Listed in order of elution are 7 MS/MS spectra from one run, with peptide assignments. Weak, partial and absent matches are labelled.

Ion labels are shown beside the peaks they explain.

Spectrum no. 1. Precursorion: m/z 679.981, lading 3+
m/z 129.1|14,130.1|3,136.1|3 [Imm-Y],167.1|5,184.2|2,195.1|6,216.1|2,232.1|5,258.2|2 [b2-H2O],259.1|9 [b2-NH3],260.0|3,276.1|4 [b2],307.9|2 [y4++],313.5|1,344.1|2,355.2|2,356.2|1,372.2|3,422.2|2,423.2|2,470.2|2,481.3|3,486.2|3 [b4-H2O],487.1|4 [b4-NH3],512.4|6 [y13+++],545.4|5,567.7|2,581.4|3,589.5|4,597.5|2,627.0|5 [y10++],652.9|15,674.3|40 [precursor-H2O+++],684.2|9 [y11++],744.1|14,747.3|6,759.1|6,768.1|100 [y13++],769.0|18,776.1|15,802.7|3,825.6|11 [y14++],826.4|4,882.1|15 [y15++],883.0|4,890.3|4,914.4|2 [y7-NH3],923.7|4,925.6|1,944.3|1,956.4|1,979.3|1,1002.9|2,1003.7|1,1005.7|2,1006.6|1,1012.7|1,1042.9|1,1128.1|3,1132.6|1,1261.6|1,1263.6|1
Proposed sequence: QM(ox)LDPANYGTGMERWPR [0.99]

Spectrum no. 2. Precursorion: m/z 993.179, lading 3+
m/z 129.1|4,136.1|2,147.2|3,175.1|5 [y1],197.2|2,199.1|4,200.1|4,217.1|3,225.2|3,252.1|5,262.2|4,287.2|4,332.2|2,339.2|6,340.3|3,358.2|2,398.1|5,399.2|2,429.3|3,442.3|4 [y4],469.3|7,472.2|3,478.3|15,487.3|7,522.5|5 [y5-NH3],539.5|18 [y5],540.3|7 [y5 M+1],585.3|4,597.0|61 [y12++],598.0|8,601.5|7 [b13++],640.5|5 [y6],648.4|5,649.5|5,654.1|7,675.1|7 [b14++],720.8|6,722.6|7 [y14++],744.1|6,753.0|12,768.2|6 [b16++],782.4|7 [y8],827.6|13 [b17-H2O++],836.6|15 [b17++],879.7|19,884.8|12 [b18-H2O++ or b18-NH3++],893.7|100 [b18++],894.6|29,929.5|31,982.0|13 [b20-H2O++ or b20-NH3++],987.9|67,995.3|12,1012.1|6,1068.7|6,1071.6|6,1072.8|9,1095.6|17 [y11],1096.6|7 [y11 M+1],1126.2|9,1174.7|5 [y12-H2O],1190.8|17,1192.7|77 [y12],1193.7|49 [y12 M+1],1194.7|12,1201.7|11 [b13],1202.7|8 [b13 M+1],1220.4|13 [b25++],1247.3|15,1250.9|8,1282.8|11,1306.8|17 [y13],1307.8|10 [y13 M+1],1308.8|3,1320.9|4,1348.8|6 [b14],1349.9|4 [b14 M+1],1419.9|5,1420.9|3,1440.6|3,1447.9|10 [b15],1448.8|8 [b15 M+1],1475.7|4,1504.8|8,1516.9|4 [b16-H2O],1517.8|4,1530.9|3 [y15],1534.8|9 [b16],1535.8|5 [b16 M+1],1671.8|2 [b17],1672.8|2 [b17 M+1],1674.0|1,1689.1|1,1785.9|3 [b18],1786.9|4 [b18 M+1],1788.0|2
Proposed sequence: VSAGRGSISSGLEFVSHNPPSEAATPPVAR [0.90]

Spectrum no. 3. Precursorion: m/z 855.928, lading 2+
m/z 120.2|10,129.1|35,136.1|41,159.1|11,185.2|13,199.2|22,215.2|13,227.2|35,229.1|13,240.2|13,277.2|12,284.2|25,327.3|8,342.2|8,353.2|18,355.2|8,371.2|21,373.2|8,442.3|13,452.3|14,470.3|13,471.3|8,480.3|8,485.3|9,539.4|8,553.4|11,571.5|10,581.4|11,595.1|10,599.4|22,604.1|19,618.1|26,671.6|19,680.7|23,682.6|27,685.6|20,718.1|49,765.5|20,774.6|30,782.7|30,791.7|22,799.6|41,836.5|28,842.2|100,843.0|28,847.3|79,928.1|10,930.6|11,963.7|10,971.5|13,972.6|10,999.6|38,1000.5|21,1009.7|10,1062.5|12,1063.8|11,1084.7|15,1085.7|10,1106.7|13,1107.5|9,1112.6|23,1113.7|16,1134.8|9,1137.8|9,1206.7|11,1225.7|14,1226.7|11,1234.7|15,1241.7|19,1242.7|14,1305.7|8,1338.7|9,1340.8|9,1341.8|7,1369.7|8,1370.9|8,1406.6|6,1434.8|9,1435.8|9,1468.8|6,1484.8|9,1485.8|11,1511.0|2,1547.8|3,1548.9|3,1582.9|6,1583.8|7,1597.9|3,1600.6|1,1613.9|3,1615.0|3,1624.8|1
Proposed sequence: not identified

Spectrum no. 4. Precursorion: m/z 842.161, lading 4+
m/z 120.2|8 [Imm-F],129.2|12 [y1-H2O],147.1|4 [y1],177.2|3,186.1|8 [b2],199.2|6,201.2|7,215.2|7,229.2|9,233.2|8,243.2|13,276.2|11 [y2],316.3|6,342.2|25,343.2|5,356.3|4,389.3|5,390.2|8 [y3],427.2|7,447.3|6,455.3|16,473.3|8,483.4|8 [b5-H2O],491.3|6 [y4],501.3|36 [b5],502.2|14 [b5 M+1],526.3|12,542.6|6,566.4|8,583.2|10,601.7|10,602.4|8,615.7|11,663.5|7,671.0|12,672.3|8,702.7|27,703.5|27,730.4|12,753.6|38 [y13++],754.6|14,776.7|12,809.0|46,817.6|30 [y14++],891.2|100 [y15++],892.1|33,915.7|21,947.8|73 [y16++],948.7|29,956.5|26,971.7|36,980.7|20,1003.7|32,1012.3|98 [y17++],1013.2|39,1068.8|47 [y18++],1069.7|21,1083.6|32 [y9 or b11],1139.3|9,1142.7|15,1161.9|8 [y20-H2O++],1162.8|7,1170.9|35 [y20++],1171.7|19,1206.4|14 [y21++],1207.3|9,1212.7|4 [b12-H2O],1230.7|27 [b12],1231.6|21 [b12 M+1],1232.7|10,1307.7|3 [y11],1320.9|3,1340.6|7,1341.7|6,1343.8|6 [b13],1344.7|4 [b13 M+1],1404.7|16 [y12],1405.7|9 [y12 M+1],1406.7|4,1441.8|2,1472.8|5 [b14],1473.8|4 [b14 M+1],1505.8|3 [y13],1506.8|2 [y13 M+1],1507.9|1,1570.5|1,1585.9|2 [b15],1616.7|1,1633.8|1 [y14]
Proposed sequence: GKSEVPEDLAGFIELFQTPSHTKESM(ox)TNEK [0.99]

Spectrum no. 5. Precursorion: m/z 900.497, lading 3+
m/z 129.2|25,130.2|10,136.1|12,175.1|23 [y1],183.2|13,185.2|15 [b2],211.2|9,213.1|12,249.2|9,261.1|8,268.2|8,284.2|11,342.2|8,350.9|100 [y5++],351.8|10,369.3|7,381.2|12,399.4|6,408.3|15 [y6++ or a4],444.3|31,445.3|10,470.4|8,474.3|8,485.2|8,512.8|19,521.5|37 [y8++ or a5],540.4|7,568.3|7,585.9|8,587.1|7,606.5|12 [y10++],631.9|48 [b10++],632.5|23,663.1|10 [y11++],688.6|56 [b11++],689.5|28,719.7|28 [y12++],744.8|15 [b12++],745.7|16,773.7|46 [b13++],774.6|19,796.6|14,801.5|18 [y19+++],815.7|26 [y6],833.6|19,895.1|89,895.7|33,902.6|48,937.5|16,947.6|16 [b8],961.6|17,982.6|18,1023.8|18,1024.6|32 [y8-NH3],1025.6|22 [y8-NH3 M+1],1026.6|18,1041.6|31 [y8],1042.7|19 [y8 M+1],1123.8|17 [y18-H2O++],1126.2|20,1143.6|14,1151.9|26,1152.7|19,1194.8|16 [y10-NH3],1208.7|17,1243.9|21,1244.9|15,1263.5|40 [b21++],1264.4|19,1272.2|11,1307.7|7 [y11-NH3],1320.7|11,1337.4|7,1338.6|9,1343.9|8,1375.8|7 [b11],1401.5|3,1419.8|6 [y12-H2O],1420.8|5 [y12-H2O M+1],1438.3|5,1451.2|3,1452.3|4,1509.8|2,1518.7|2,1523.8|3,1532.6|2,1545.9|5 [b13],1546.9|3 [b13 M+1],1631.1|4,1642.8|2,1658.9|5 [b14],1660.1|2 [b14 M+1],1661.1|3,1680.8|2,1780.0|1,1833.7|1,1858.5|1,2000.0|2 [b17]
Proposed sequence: ALNHLREIWELIGIPEDQRLQR [0.90]

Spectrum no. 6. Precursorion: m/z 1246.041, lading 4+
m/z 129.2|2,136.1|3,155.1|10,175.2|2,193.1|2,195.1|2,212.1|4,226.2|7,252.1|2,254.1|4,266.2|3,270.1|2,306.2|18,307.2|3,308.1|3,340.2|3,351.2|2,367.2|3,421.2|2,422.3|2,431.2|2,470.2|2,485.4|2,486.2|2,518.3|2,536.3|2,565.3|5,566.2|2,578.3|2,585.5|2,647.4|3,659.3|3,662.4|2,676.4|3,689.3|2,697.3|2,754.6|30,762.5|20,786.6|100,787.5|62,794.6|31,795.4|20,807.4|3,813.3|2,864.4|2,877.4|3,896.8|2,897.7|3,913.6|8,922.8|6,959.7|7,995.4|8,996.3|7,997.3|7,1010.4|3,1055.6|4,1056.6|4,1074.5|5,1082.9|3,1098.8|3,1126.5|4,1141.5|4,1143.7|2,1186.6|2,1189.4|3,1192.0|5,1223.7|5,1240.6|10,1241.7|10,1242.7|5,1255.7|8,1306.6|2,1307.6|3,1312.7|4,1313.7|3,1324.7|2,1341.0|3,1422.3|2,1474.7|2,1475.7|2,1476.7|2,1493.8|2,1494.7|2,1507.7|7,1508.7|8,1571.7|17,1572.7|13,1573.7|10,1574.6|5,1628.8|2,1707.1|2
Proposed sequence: unidentified

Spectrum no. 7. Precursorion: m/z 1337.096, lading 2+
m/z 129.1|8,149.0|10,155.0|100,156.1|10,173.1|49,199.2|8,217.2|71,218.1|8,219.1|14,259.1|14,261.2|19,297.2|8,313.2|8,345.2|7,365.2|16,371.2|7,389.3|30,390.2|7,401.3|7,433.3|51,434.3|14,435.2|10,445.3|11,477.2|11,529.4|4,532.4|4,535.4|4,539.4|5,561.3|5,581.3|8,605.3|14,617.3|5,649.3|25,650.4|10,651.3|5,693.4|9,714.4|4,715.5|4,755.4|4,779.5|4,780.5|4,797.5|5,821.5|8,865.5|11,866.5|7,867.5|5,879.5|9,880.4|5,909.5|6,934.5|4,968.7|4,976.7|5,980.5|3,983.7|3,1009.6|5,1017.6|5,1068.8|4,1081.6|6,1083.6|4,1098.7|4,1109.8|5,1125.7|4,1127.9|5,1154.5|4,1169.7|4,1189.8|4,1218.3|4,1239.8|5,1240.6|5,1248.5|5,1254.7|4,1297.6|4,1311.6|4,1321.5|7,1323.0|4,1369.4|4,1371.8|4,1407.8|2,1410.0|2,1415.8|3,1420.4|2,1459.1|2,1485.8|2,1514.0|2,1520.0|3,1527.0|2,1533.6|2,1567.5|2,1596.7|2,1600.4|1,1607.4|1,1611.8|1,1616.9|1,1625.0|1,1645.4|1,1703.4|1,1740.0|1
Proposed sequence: no peptide assigned

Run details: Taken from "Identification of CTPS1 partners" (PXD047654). Sampled organism(s): Homo sapiens. Experimental condition: strain: HEK293T; material: cells; extract: GFP-Trap immunoprecipitate, on-bead tryptic digest. Proteolysis was carried out with trypsin. Acquisition details: instrument Orbitrap Fusion, fragmentation HCD. Expect fragment mass errors of up to 0.5 m/z.